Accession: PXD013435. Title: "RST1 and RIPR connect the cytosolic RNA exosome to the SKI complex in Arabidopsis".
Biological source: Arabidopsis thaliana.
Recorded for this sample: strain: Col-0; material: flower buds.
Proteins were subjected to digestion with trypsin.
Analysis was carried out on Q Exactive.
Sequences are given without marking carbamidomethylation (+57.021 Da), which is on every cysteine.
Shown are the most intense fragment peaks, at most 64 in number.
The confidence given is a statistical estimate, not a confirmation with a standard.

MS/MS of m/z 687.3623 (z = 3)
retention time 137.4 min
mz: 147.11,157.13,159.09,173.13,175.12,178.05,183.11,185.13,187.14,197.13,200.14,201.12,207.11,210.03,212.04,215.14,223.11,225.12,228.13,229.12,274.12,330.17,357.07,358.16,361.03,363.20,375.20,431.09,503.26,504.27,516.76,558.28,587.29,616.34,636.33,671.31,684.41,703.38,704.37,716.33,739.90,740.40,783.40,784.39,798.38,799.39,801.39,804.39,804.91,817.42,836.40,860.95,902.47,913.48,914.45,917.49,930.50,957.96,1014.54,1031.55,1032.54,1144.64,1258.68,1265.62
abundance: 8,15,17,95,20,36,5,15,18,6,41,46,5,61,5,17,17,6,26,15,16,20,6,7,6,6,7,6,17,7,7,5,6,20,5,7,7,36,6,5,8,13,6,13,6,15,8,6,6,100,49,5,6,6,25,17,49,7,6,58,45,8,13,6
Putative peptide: TVEIDMLNITINSLQAER (almost certain)
PTMs: none
Monoisotopic mass: 2059.0620 Da
Intensity explained: 57%
Bonds covered: 13 of 17
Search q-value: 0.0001
Peak annotations: 817.42 is y7, 173.13 is a2, 1031.55 is y9, 930.50 is y8, 201.12 is b2, 200.14 is internal-LN-CO, 703.38 is y6, 228.13 is internal-LN, 330.17 is b3, 175.12 is y1, 616.34 is y5, 187.14 is internal-IT-CO, 215.14 is internal-IT, 503.26 is y4, 229.12 is internal-VE, 784.39 is b7-H2O, 1258.68 is y11, 1144.64 is y10, 358.16 is internal-EID, 375.20 is y3, 671.31 is b6-H2O, 197.13 is internal-IT-H2O, 913.48 is y8-NH3, 558.28 is b5, 183.11 is b2-H2O